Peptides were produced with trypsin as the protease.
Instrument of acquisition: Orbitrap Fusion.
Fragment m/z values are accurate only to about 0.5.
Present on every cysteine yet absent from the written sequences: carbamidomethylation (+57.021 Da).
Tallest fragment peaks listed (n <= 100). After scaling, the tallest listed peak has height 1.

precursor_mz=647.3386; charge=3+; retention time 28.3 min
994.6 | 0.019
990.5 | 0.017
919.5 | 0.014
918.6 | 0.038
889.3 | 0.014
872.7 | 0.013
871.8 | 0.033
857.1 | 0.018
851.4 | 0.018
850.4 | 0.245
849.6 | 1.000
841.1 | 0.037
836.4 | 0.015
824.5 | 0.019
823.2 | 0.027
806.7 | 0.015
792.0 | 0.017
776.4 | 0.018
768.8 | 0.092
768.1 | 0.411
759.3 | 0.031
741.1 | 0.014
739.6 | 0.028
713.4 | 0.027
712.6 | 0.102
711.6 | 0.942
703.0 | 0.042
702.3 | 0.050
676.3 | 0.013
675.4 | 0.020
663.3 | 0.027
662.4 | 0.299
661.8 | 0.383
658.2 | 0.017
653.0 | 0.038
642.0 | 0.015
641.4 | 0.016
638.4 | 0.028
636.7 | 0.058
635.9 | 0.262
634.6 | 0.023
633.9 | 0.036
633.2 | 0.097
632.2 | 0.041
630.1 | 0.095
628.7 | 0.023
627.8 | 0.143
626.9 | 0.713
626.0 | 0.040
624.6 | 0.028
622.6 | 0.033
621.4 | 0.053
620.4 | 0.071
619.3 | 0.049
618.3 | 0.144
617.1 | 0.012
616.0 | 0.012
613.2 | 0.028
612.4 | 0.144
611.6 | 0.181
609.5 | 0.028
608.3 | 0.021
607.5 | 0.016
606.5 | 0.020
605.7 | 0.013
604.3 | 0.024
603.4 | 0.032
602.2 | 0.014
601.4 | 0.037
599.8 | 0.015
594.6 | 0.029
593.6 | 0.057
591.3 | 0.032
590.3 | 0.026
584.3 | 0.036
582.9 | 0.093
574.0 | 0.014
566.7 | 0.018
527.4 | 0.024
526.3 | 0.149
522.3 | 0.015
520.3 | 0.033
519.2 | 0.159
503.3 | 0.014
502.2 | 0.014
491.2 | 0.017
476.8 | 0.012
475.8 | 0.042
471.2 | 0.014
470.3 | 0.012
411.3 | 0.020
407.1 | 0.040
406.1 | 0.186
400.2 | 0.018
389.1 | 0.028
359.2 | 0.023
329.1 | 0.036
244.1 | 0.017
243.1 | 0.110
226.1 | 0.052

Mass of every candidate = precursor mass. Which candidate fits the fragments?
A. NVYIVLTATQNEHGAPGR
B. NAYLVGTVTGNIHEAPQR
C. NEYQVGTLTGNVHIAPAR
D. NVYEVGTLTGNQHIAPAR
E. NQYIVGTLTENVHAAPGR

Answer: E (NQYIVGTLTENVHAAPGR).

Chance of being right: 0.99
Peak labels: {"y3": 329.1, "y6": 608.3, "y9(2+)": 475.8, "y10(2+)": 526.3, "y11(2+)": 582.9, "y12(2+)": 633.2, "y13(2+)": 661.8, "y14(2+)": 711.6, "y15(2+)": 768.1, "y16(2+)": 849.6, "b2": 243.1, "b3": 406.1, "b4": 519.2, "b5": 618.3, "b3 isotope": 407.1, "b4 isotope": 520.3, "b5 isotope": 619.3}